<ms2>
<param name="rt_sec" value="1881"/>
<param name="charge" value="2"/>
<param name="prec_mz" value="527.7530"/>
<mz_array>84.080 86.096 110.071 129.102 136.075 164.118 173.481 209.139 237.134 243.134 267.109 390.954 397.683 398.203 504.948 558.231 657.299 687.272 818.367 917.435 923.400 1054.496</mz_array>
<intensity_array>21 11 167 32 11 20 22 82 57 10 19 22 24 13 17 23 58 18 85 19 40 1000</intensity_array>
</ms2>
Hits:
* HVAGYEHEL	99%
Theoretical neutral mass: 1053.4880 Da; Mass error: +3.3 ppm; Share of listed intensity explained: 89%; Observed mass: 1053.491 Da; Order not fixed by the main ion series: A3-E6
Ion assignments:
- 398.203: y3
- 818.367: y7
- 917.435: y8
- 237.134: b2
- 657.299: b6
- 397.683: b7²⁺
- 923.400: b8
- 243.134: y2-H2O
- 209.139: a2
- 1054.496: precursor
- 86.096: immonium L/I
- 110.071: immonium H
- 136.075: immonium Y

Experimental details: The sample derives from Homo sapiens. Experimental condition: run type: fraction series; strain: SK-N-MC expressing HLA-A*02:01; material: cells; health: Ewing sarcoma; treatment: untreated; extract: HLA class I peptides (bb7.2 immunoprecipitation); fraction: 4. Digestion protocol: none (no protease). The instrument in this experiment was Orbitrap Fusion.